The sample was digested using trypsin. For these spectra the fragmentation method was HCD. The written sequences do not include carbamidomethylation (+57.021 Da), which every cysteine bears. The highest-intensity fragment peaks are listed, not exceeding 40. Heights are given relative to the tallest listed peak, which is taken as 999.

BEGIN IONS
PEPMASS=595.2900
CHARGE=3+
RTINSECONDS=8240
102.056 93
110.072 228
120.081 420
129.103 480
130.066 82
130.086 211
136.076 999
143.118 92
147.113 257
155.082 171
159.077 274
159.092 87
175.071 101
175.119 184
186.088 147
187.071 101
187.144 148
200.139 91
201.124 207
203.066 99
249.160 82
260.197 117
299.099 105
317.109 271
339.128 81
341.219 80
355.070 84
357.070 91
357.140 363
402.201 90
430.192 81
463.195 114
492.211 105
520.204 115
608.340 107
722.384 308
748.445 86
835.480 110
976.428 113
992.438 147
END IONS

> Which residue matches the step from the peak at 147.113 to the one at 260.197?
Between the peaks lies a gap of 113.084, matching leucine or isoleucine (L/I), for which the residue mass is 113.084.

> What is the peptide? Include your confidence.
1) DSNIPGSDYINANYIK (near certain)

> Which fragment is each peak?
129.10 y1-H2O+, 130.09 y1-NH3+, 136.08 imm. Y, 147.11 y1+, 175.07 a2+, 203.07 b2+, 260.20 y2+, 299.10 b3-H2O+, 317.11 b3+, 357.14 PGSD internal, 402.20 a4+, 430.19 b4+, 463.20 NANY internal, 520.20 PGSDY internal, 608.34 y5+, 722.38 y6+